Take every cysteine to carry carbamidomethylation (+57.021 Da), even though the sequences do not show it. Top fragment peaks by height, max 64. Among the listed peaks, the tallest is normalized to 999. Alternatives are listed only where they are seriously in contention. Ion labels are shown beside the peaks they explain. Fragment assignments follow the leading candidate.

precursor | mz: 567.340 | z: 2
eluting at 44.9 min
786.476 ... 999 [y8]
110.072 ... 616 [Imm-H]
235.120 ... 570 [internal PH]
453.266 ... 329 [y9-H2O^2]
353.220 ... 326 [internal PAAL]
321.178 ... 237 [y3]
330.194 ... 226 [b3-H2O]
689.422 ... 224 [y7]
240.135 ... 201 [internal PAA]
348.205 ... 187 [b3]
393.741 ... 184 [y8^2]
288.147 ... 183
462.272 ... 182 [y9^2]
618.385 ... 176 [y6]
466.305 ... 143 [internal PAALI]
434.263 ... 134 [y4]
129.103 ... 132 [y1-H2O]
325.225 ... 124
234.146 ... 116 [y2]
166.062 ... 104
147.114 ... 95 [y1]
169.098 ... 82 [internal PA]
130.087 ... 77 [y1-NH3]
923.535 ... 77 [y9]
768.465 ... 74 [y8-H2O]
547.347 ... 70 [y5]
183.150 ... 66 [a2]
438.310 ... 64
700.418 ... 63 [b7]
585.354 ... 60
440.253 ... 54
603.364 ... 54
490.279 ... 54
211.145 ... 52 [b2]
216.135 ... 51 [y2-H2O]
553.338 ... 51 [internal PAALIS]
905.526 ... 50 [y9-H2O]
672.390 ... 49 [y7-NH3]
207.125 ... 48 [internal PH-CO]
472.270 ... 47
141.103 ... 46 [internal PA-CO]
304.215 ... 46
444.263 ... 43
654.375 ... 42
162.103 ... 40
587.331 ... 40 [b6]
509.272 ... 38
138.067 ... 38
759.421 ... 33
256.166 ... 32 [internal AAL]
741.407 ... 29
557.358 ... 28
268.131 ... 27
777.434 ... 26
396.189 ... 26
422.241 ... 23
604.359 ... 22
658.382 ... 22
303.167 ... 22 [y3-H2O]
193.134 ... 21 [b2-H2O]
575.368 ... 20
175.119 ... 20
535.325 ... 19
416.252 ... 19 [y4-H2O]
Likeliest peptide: LPHPAALISSK, secure
Calculated mass: 1132.6604 Da
Matched intensity: 83%
Bonds covered: 9 of 10
Protein match: TBC1 domain family member 25 (TBC1D25, Q3MII6)
Protein positions: 527-537
Species: Homo sapiens
Residues whose order the peaks leave open: L1-P2

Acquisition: Source organism: Homo sapiens. Fragmentation = HCD.